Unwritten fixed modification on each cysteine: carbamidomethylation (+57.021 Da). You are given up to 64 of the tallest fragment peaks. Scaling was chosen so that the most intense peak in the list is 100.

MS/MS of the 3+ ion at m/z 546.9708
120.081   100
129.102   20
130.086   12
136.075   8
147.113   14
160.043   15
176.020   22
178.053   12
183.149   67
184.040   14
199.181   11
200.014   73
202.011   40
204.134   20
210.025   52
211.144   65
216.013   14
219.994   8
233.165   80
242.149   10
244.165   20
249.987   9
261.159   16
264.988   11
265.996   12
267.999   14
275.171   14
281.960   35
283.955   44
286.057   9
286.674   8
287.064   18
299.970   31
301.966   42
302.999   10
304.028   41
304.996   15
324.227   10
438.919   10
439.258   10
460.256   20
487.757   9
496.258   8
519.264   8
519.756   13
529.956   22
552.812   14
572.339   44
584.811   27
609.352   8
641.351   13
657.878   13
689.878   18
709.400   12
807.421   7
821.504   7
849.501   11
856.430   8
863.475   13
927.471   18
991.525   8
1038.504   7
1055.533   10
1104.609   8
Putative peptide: LFPLIQAM[Oxidation]HPSLAGK
Posterior probability: 99%
Molecular formula: C76H123N19O19S; Calculated monoisotopic mass: 1637.8963 Da; Error: -3.5 ppm; From protein: Polyadenylate-binding protein 1 (Pabpc1, P29341); Residues: 566-580; Measured neutral mass: 1637.891 Da
Ion assignments: 120.081 is imm. F, 233.165 is a2, 572.339 is y6, 584.811 is y11^2, 460.256 is y13^3, 129.102 is y1-H2O, 204.134 is y2, 689.878 is y13^2, 927.471 is y9, 261.159 is b2, 552.812 is y11-CH4SO^2, 147.113 is y1, 275.171 is y3, 863.475 is y9-CH4SO, 641.351 is y12^2, 519.756 is y10-NH3^2, 657.878 is y13-CH4SO^2, 709.400 is y7, 130.086 is y1-NH3, 1055.533 is y10, 324.227 is PLI internal, 242.149 is LAG internal, 991.525 is y10-CH4SO, 519.264 is y10-H2O^2, 1104.609 is y11-CH4SO, 856.430 is y8, 286.674 is y6^2, 609.352 is y12-CH4SO^2, 1038.504 is y10-NH3

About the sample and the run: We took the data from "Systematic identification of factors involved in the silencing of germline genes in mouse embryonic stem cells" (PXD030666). The origin of the sample is Mus musculus. Sample details: material: embryonic stem cells; genotype: Usp7 knockout; treatment: anti-USP7 immunoprecipitation; extract: USP7 immunoprecipitate. Protease used: trypsin. Instrument = Q Exactive Plus.